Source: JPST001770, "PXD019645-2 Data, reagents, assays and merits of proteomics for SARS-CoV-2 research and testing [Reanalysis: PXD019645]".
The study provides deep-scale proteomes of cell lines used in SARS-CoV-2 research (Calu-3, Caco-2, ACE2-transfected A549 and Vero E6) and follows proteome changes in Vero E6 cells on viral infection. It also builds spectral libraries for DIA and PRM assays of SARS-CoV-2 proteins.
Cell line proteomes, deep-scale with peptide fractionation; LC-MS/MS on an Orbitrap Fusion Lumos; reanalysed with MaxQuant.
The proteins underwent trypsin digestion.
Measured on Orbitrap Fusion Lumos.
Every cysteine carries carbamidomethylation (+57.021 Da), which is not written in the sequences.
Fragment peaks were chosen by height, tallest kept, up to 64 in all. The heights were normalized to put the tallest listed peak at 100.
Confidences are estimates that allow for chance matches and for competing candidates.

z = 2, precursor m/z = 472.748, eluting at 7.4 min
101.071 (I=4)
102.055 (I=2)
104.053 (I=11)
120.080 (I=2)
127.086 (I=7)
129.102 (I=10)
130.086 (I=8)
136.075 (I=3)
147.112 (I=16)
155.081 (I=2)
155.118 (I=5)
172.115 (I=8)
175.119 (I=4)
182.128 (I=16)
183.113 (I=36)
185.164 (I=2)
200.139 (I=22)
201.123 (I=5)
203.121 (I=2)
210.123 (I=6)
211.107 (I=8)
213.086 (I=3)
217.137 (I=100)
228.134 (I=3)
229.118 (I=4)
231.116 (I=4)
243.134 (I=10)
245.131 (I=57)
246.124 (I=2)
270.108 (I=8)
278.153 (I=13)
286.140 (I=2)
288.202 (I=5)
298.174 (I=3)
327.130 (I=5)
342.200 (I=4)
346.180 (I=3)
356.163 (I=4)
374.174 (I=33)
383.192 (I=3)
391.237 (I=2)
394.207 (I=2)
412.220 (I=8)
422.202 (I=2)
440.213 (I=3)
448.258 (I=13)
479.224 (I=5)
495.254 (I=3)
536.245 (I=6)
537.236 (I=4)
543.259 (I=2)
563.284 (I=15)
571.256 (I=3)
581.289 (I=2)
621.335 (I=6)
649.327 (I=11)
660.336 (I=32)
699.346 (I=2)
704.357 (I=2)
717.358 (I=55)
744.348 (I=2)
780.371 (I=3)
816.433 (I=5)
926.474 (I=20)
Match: QVGPDGLMK [0.99]
Share of listed intensity explained: 41%; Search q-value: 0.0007; Precursor neutral mass: 943.481 Da
Peak assignments: a1 at 101.07, M immonium at 104.05, y1-H2O at 129.10, y1-NH3 at 130.09, y1 at 147.11, a2 at 200.14, b2-H2O at 210.12, b2-NH3 at 211.11, b2 at 228.13, int GPD at 270.11, y2 at 278.15, int DGL at 286.14, int GPDG at 327.13, int PDGL at 383.19, y3 at 391.24, y4 at 448.26, b5-H2O at 479.22, b6-H2O at 536.25, y5 at 563.28, b7-H2O at 649.33, y6 at 660.34, y7-H2O at 699.35, y7 at 717.36, b8-H2O at 780.37, y8 at 816.43